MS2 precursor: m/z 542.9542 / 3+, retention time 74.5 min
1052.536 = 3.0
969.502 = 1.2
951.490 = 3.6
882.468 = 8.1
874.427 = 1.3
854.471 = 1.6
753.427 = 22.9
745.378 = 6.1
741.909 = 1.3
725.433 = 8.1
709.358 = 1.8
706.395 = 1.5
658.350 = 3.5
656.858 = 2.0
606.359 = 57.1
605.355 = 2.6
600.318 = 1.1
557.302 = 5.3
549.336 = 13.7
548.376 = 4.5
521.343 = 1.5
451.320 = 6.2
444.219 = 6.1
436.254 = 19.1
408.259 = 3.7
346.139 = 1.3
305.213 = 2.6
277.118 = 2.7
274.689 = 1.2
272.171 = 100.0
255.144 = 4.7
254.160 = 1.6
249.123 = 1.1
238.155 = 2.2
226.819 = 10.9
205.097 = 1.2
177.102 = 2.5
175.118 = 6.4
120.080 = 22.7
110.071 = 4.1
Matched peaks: 120.08 is imm(F), 175.12 is y1, 177.10 is int(GF-CO), 205.10 is int(GF), 249.12 is int(FE-CO), 254.16 is y2-H2O, 255.14 is y2-NH3, 272.17 is y2, 277.12 is int(FE), 305.21 is tag ion, 408.26 is a1, 436.25 is b1, 444.22 is y4, 521.34 is a2, 549.34 is b2, 557.30 is y5, 606.36 is b3, 658.35 is y6, 725.43 is a4, 745.38 is y7, 753.43 is b4, 854.47 is a5, 874.43 is y8, 882.47 is b5, 951.49 is b6-H2O, 969.50 is b6, 1052.54 is b7-H2O
Potential peptides:
- [+304.2071]-MLGFESTIGDPR, 99%
PTMs: a TMTpro tag on the N-terminus | Formula: C65[13C]7H116N16[15N]2O22S | Bonds covered: 10 of 11 | Taxon: Bdellovibrio bacteriovorus | Neutral mass: 1625.841 Da

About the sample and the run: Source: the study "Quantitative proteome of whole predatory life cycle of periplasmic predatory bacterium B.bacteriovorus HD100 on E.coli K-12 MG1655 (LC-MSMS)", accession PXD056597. Species sampled: Bdellovibrio bacteriovorus HD100. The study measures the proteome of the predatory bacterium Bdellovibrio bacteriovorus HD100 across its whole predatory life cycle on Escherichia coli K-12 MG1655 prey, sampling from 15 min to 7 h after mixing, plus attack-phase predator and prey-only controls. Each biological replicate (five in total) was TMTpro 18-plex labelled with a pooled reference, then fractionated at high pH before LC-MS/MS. The sample: strain: HD100 and K-12 MG1655; material: cell pellet; genotype: wild type; medium: Ca/HEPES buffer. Proteins were proteolysed with trypsin. Which instrument? Orbitrap Fusion Lumos.